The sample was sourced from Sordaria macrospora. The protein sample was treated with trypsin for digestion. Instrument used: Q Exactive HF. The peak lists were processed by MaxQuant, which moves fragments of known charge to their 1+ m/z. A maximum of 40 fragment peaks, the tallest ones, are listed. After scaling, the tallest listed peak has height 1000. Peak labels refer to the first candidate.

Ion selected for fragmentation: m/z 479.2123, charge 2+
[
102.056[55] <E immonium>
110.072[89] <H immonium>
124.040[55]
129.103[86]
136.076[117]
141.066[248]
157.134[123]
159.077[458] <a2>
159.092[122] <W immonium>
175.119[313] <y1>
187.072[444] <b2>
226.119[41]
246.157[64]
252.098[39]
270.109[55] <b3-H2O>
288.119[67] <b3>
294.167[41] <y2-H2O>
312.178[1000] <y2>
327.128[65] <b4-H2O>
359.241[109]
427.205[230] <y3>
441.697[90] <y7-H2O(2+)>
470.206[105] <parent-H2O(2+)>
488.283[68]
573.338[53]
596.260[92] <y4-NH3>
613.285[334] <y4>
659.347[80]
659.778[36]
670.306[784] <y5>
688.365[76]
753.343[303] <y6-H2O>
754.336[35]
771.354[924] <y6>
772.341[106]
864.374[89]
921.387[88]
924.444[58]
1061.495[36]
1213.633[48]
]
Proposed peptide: GETGWDHR
Estimated confidence: 99%
Mods: none
Chemical formula: C40H56N14O14
Error: +0.0 ppm
Share of listed intensity explained: 77%
Backbone bonds with an ion: 6 of 7
Protein: Biotin carboxylase (SMACR_09567, A0A8S8ZG96)
Species: Sordaria macrospora